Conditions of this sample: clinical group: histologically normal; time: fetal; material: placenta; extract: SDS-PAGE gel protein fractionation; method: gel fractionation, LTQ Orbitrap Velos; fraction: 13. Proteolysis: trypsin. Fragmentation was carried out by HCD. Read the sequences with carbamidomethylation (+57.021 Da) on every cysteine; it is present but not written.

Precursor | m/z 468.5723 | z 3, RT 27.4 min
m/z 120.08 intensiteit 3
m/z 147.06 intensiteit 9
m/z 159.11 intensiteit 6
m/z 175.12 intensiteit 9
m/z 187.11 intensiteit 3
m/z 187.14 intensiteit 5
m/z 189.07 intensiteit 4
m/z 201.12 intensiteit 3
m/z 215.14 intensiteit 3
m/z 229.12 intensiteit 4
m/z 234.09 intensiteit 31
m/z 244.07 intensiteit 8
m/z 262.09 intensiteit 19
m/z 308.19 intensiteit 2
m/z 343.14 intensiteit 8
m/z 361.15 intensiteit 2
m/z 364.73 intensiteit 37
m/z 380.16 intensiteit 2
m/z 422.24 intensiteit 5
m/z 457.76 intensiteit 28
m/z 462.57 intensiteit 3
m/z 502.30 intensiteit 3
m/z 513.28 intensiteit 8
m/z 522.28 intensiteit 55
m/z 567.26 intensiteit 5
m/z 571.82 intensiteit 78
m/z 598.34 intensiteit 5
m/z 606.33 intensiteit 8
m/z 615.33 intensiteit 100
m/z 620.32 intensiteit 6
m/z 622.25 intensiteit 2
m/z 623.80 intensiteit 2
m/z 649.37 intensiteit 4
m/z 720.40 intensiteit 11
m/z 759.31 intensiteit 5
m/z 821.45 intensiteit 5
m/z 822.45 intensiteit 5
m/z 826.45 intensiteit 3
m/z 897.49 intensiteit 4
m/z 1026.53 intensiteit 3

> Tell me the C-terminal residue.
Arginine (R).

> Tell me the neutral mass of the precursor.
By the relation M = (m/z − 1.00728) × 3, M is 1402.695 Da.

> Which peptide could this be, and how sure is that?
(carb)-MSVEADINGLRR (0.99)

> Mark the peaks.
175.12 = y1+; 308.19 = y5++; 364.73 = y6++; 422.24 = y7++; 457.76 = y8++; 522.28 = y9++; 571.82 = y10++; 615.33 = y11++; 262.09 = b2+; 361.15 = b3+; 598.34 = y5-NH3+; 826.45 = y7-NH3+; 897.49 = y8-NH3+; 1026.53 = y9-NH3+; 513.28 = y9-H2O++; 606.33 = y11-H2O++; 244.07 = b2-H2O+; 343.14 = b3-H2O+; 147.06 = a1+; 234.09 = a2+; 462.57 = p-H2O+++; 159.11 = int(SV-CO); 187.11 = int(SV); 201.12 = int(VE-CO); 229.12 = int(VE)